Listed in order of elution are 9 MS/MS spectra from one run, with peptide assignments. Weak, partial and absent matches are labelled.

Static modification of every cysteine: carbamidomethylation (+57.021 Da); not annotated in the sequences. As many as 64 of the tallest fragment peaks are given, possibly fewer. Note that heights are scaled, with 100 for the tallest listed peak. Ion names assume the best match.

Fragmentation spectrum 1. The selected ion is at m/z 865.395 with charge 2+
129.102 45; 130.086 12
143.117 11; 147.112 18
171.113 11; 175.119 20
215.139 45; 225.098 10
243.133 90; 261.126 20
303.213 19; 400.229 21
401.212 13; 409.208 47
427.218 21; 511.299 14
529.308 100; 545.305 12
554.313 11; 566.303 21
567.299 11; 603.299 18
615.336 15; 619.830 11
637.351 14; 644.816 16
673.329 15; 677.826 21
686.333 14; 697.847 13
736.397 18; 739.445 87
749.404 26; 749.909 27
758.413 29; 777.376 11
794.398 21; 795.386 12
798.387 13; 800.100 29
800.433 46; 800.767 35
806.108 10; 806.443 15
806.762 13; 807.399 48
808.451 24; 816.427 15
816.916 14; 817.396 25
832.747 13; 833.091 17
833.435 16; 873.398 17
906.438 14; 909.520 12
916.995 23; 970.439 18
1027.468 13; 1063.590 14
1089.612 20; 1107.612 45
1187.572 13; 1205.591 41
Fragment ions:
129.102 y1-H2O
130.086 y1-NH3
147.112 y1
215.139 a2
243.133 b2
303.213 y2
427.218 b4-H3PO4
511.299 y4-H2O
529.308 y4
554.313 y10-H3PO4²⁺
603.299 y10²⁺
644.816 y11-H3PO4²⁺
739.445 y6
906.438 y7
909.520 y8-H3PO4
1107.612 y10-H3PO4
1187.572 y10-H2O
1205.591 y10
Proposed sequence: LETT(ph)PTTS(ph)PLPERK [0.98]
Intensity explained: 41%

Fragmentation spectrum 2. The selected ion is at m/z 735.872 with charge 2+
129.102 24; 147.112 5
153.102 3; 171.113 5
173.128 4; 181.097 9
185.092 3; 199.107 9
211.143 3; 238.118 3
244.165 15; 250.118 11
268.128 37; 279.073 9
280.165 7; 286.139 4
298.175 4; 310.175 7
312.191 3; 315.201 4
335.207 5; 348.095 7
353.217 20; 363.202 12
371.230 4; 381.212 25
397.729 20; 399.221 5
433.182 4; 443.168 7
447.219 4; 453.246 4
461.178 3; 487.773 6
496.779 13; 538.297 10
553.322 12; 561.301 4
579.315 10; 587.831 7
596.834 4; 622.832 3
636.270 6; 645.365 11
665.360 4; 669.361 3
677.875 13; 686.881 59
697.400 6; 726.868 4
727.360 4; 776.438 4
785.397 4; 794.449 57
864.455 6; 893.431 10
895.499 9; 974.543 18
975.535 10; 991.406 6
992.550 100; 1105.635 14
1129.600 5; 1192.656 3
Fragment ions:
129.102 y1-H2O
147.112 y1
171.113 int(PT-CO)
181.097 b2-H3PO4
185.092 int(PS)
199.107 int(PT)
211.143 int(LP)
244.165 y2
268.128 b3-H3PO4
279.073 b2
280.165 int(PSL-H2O)
298.175 int(PSL)
312.191 int(LPT)
348.095 b3-H2O
381.212 b4-H3PO4
397.729 y7²⁺
399.221 int(SLPT)
461.178 b4-H2O
487.773 y9-H2O²⁺
496.779 y9²⁺
553.322 y10²⁺
579.315 b6-H3PO4
587.831 y11-H2O²⁺
596.834 y11²⁺
645.365 y12²⁺
686.881 precursor-H3PO4²⁺
697.400 y6
726.868 precursor-H2O²⁺
727.360 precursor-NH3²⁺
776.438 y7-H2O
794.449 y7
895.499 y8
974.543 y9-H2O
992.550 y9
1105.635 y10
1129.600 b11-H3PO4
1192.656 y11
Proposed sequence: T(ph)PSLPTPPAREPK [0.98]
Intensity explained: 75%

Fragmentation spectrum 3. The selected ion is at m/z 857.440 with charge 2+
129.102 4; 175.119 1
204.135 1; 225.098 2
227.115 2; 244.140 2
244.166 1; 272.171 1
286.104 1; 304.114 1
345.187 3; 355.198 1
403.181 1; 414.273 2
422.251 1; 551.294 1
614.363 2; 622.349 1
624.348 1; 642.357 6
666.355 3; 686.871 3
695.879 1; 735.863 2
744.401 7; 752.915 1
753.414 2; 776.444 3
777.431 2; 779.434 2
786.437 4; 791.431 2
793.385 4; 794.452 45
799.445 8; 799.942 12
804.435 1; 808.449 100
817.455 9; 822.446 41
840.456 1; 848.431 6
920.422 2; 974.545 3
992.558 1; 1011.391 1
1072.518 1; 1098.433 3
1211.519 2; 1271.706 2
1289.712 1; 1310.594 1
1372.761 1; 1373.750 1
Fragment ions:
129.102 y1-H2O
227.115 b2-NH3
244.140 b2
244.166 y2
345.187 b3
355.198 y3-H2O
422.251 int(PPAR)
551.294 int(PPARE)
614.363 a6
622.349 b12-H3PO4²⁺
624.348 b6-H2O
642.357 b6
686.871 b13-H3PO4²⁺
735.863 b13²⁺
776.444 y7-H2O
777.431 y7-NH3
794.452 y7
808.449 precursor-H3PO4²⁺
822.446 b8-H3PO4
848.431 precursor-H2O²⁺
920.422 b8
974.545 y9-H3PO4
1072.518 y9
1271.706 y12-H3PO4
1372.761 y13-H3PO4
Proposed sequence: SRTPSLPT(ph)PPAREPK [0.90]
Intensity explained: 75%

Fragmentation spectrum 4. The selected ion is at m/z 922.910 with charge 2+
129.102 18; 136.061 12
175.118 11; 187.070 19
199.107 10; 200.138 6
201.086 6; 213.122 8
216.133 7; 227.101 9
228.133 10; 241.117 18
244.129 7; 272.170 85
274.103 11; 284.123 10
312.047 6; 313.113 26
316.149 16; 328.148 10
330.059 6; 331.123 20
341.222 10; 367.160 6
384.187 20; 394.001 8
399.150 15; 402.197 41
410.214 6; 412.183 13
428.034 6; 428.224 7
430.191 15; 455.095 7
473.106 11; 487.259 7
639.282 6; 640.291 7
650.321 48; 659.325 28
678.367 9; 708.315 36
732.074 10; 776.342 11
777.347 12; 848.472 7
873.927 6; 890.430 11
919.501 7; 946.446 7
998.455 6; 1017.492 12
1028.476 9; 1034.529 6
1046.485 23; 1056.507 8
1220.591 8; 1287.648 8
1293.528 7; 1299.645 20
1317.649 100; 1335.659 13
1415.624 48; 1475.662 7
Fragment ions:
175.118 y1
187.070 b2
244.129 int(SGV)
272.170 y2
274.103 b3
284.123 int(PGE)
313.113 b4-H2O
331.123 b4
399.150 int(PGED)
402.197 a5
412.183 b5-H2O
428.224 y4-H3PO4
430.191 b5
639.282 y5
659.325 y13-H3PO4²⁺
678.367 y6-H3PO4
708.315 y13²⁺
776.342 y6
848.472 y8-H3PO4
873.927 precursor-H3PO4²⁺
919.501 y9-H3PO4
946.446 y8
1034.529 y10-H3PO4
1220.591 y12-H3PO4
1317.649 y13-H3PO4
1415.624 y13
1475.662 b16-H3PO4
Proposed sequence: GESGVPGEDAGLHLSS(ph)PR [0.95]
Intensity explained: 58%

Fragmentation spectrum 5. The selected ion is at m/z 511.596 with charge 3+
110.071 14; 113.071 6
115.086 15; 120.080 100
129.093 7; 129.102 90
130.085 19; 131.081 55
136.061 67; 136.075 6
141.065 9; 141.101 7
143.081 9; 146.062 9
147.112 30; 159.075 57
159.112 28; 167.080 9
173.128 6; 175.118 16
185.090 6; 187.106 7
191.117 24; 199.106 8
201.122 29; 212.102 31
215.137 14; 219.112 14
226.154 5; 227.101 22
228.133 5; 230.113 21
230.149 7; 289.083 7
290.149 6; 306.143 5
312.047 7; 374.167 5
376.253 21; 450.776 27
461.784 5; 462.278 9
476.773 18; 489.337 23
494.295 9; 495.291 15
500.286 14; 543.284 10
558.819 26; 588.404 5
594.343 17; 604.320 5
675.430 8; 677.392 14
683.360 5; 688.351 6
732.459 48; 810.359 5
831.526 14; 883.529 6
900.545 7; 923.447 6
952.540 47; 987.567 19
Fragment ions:
115.086 int(AA-CO)
120.080 immonium F
129.102 y1-H2O
130.085 y1-NH3
131.081 a2
141.065 b2-H2O
143.081 int(AA)
147.112 y1
159.075 b2
159.112 int(SV-CO)
187.106 int(SV)
191.117 int(AF-CO)
212.102 b3-H2O
215.137 int(IT)
219.112 int(AF)
230.113 b3
230.149 int(TK)
290.149 int(AAF)
306.143 int(AFS)
376.253 y3
450.776 y9-H3PO4²⁺
489.337 y4
494.295 y10-H3PO4²⁺
543.284 y10²⁺
588.404 y5
732.459 y7
831.526 y8
900.545 y9-H3PO4
Proposed sequence: ASAAFSS(ph)VGSVITKK [0.95]
Intensity explained: 60%

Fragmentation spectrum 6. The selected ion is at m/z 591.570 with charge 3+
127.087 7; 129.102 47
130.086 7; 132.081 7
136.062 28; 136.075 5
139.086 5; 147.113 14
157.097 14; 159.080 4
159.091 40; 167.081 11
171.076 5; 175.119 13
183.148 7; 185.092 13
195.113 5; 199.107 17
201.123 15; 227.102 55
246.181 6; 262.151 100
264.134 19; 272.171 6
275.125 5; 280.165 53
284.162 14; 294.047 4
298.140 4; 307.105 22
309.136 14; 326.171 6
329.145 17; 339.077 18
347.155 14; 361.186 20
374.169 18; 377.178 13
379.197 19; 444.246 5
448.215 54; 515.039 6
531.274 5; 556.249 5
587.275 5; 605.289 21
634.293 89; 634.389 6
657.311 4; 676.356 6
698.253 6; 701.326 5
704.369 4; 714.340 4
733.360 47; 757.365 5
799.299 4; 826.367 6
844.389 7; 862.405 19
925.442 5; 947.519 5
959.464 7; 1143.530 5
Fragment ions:
157.097 int(PS-CO)
159.091 immonium W
167.081 int(PS-H2O)
171.076 b2-H3PO4
175.119 y1
185.092 int(PS)
195.113 int(PP)
199.107 int(PE-CO)
227.102 int(PE)
262.151 y2
309.136 y5-NH3²⁺
326.171 int(PEV)
377.178 y3
379.197 int(PPPS)
448.215 y4
605.289 int(PPPSPE)
634.293 y5
733.360 y6
844.389 y7-H2O
862.405 y7
959.464 y8
Proposed sequence: S(ph)TS(ph)PPPSPEVWADSR [0.30]; STS(ph)PPPS(ph)PEVWADSR [0.25]; ST(ph)S(ph)PPPSPEVWADSR [0.20]; S(ph)TSPPPS(ph)PEVWADSR [0.10]

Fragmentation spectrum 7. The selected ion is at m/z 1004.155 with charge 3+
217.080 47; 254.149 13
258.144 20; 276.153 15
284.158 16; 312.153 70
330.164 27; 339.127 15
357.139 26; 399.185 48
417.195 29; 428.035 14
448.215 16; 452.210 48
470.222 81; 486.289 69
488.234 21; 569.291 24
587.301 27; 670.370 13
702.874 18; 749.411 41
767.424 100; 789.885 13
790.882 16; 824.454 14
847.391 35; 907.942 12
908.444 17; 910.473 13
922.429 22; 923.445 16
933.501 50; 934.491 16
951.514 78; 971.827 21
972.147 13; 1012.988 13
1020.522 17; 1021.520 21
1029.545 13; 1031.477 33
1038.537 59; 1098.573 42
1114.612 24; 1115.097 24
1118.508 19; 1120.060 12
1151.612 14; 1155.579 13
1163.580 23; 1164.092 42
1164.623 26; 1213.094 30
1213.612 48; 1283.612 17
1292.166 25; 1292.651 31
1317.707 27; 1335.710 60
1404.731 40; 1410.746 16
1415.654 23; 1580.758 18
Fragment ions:
217.080 b2
258.144 y2-H2O
276.153 y2
312.153 b3-H2O
330.164 b3
399.185 b4-H2O
417.195 b4
470.222 b5-H2O
486.289 y4
488.234 b5
569.291 b6-H2O
587.301 b6
670.370 y6
702.874 y14-H3PO4²⁺
749.411 y7-H2O
767.424 y7
907.942 y17²⁺
908.444 y17²⁺ isotope
933.501 y9-H2O
934.491 y9-NH3
951.514 y9
1020.522 y10-H2O
1021.520 y10-NH3
1029.545 b11
1038.537 y10
1098.573 b12-H3PO4
1120.060 y22-H3PO4²⁺
1151.612 y11
1163.580 y23-H3PO4²⁺
1213.094 y24-H3PO4²⁺
1292.166 y26-H3PO4²⁺
1317.707 y13-H2O
1335.710 y13
1404.731 y14-H3PO4
1410.746 b15-H3PO4
Proposed sequence: DTISAVSGGKLS(ph)PSKS(ph)PSLSPSPPSPLEK [0.85]
Intensity explained: 66%

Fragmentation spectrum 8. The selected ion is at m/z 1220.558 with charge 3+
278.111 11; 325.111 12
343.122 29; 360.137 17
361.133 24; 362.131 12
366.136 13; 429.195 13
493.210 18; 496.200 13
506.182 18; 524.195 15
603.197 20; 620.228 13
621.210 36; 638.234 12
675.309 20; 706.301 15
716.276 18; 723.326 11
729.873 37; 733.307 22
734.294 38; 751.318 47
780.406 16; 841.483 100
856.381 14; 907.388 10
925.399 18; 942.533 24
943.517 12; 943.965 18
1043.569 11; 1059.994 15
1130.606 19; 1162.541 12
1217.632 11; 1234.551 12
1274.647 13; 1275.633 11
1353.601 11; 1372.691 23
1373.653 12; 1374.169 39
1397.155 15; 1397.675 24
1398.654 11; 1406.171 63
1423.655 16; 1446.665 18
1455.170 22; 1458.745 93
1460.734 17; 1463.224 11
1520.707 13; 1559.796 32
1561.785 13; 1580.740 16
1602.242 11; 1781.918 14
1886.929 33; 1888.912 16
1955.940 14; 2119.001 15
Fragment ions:
278.111 int(YN)
343.122 b4-H2O
361.133 b4
429.195 int(PTET)
493.210 int(PTFM(ox))
496.200 a5
506.182 b5-H2O
524.195 b5
620.228 b6-H2O
621.210 b6-NH3
638.234 b6
723.326 a7
729.873 y15²⁺
733.307 b7-H2O
734.294 b7-NH3
751.318 b7
780.406 y16²⁺
841.483 y8
942.533 y9
943.965 y19²⁺
1043.569 y10
1059.994 y21-H3PO4²⁺
1130.606 y11
1217.632 y12
1274.647 y13
1406.171 y27-H3PO4²⁺
1446.665 y27-NH3²⁺
1455.170 y27²⁺
1458.745 y15
1559.796 y16
1886.929 y19
1955.940 y20-H3PO4
2119.001 y21-H3PO4
Proposed sequence: SGSEYNLPTFM(ox)SLYS(ph)PTETPSGSSTTPSSGRPLK [0.85]
Intensity explained: 65%

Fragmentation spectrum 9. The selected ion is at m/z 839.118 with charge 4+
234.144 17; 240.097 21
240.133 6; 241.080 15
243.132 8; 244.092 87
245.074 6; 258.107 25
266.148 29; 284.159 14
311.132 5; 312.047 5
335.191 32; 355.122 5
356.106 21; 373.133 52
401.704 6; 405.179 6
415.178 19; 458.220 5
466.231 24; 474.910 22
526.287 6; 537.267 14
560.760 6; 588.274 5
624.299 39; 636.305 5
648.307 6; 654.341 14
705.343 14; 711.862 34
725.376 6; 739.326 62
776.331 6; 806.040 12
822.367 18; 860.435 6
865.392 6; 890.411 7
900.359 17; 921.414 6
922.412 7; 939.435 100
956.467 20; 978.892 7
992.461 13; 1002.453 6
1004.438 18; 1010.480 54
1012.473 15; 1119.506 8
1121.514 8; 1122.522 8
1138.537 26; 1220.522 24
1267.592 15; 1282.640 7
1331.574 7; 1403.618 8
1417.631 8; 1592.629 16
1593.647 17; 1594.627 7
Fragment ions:
234.144 y2
240.097 int(QE-H2O)
243.132 int(LE)
244.092 b2
258.107 int(QE)
266.148 int(PVS-H2O)
284.159 int(PVS)
335.191 y3
355.122 b3-H2O
356.106 b3-NH3
373.133 b3
415.178 int(PTTD)
458.220 int(SLEQ)
466.231 y4
526.287 int(PVSLE)
537.267 y5
560.760 y11-H2O²⁺
624.299 y6
654.341 int(PVSLEQ)
739.326 y7
822.367 y8-H2O
922.412 y9-NH3
939.435 y9
992.461 y10-H2O
1010.480 y10
1121.514 y11-NH3
1122.522 y11-NH3 isotope
1138.537 y11
Proposed sequence: DQEPTTDMSKQDS(ph)FPVSLEQAVTDSAMTSK [0.25]; DQEPTTDMS(ph)KQDSFPVSLEQAVTDSAMTSK [0.25]; DQEPTTDMSKQDSFPVS(ph)LEQAVTDSAMTSK [0.15]; DQEPTT(ph)DMSKQDSFPVSLEQAVTDSAMTSK [0.15]

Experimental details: The study covers Macaca mulatta and Rattus norvegicus. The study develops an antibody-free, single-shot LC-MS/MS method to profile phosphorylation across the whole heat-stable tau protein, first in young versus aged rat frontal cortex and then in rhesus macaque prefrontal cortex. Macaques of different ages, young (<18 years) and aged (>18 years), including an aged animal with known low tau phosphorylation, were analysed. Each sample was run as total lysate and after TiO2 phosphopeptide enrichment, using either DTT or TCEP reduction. The sample: material: dorsolateral prefrontal cortex; time: 25.3 years of age; age group: aged; extract: heat-stable fraction, TiO2 phosphopeptide enrichment. The digestion used trypsin. Mass spectrometer used: Q Exactive.